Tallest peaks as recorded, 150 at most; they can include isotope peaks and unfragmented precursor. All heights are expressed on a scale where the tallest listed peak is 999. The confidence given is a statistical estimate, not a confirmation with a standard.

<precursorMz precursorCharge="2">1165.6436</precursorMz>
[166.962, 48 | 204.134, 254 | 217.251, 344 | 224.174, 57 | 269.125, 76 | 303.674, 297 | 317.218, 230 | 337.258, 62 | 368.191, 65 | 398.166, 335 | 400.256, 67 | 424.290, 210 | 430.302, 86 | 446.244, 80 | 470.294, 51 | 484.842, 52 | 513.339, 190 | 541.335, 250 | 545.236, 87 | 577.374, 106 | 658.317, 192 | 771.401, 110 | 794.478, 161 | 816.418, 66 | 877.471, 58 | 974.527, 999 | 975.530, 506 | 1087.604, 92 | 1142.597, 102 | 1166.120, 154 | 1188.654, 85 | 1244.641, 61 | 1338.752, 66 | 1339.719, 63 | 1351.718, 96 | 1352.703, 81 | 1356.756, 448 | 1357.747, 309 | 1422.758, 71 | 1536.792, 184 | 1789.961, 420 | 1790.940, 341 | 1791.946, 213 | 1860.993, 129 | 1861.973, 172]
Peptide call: KILDAPGVNAYTLPGNEFLLGK (very high, 99%)
Modifications: none; Formula: C108H172N26O31; Matched intensity: 68%; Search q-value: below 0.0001; Protein's organism: Streptococcus mutans; Residues the ladder does not order: K1-D4, P6-V8, G15-E17, G21-K22
Fragment matches: y2 +GK at 204.134, y3 +L at 317.218, y4 +L at 430.302, y5 +F at 577.374, y8 +GNE at 877.471, y9 +P at 974.527, y10 +L at 1087.604, y11 +T at 1188.654, y12 +Y at 1351.718, y13 +A at 1422.758, y14 +N at 1536.792, y17 +PGV at 1789.961, y18 +A at 1860.993, b4 at 470.294, b5 +A at 541.335, b8 +PGV at 794.478, b11 +NAY at 1142.597, b13 +TL at 1356.756, b2-H2O at 224.174, b3-H2O at 337.258, b13-H2O at 1338.752, b13-NH3 at 1339.719, a5 at 513.339, int. PGN at 269.125, int. PGVN at 368.191, int. PGNE at 398.166, int. PGNEF at 545.236, int. PGNEFL at 658.317, y9 isotope at 975.530

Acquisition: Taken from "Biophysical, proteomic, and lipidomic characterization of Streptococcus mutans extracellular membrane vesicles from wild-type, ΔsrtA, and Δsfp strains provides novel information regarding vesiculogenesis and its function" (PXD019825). Sample organism: Streptococcus mutans serotype C. Sample conditions: material: cytoplasmic membrane; medium: Terleckyj defined medium; genotype: wild type. The digest was prepared with trypsin. Mass spectrometer used: Q Exactive HF.